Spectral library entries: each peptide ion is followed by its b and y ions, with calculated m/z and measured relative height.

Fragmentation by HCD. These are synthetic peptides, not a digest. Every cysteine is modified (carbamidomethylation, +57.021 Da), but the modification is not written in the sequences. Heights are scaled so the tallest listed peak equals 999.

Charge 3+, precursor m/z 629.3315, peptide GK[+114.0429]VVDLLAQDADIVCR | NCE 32
175.119,250 y1
300.167,120 b2
335.150,290 y2
363.711,50 b6^2
399.235,240 b3
420.253,50 b7^2
434.218,639 y3
498.303,160 b4
547.302,579 y4
613.330,170 b5
662.329,779 y5
726.414,759 b6
733.366,659 y6
839.499,490 b7
848.393,999 y7
910.536,160 b8
976.452,360 y8
1047.489,320 y9
1153.621,50 b10

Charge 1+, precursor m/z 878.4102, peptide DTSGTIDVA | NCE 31
189.123,152 y2
217.082,369 b2
304.114,109 b3
361.135,261 b4
462.183,999 b5
575.267,348 b6
690.294,478 b7
789.362,152 b8

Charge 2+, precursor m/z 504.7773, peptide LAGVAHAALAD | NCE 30
134.045,370 y1
185.128,789 b2
205.082,490 y2
242.150,210 b3
346.198,180 b8^2
620.352,420 b7
668.336,210 y7
691.389,999 b8
804.473,579 b9
824.426,559 y9
875.510,140 b10
895.463,360 y10